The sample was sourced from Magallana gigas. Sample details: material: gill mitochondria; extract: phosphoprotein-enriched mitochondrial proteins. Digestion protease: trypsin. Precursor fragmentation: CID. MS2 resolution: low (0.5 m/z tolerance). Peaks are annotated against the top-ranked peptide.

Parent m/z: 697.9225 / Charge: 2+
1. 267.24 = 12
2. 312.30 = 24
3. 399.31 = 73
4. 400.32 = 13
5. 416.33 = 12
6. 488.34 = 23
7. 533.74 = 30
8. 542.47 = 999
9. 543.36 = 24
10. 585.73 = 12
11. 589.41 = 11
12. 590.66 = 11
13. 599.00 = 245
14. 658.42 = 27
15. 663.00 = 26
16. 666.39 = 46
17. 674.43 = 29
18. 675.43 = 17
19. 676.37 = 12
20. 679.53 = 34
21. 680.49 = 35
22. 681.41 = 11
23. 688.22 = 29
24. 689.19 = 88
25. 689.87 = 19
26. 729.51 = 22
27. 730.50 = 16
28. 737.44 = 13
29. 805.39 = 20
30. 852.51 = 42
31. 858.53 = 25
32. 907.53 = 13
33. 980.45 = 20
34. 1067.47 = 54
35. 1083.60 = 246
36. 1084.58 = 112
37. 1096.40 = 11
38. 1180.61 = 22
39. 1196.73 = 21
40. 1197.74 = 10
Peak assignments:
* 312.30 = b3
* 488.34 = y4
* 542.47 = y10++
* 599.00 = y11++
* 658.42 = y6
* 666.39 = b6
* 689.19 = p-H2O++
* 729.51 = y7
* 737.44 = b7
* 858.53 = y8
* 907.53 = b9
* 1083.60 = y10
* 1084.58 = y10 13C
* 1196.73 = y11
* 1197.74 = y11 13C
Proposed peptide: VVIPQEAGLTVLR [0.99]
Modified residues: none
Molecular formula: C63H111N17O18
Theoretical neutral mass: 1393.8293 Da
Precursor mass error: +0.8 ppm
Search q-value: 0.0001
From protein: Heat shock 70 kDa protein 12B (A0A8W8KNE7)
Protein positions: 405-417
Taxon: Magallana gigas
Observed mass: 1393.830 Da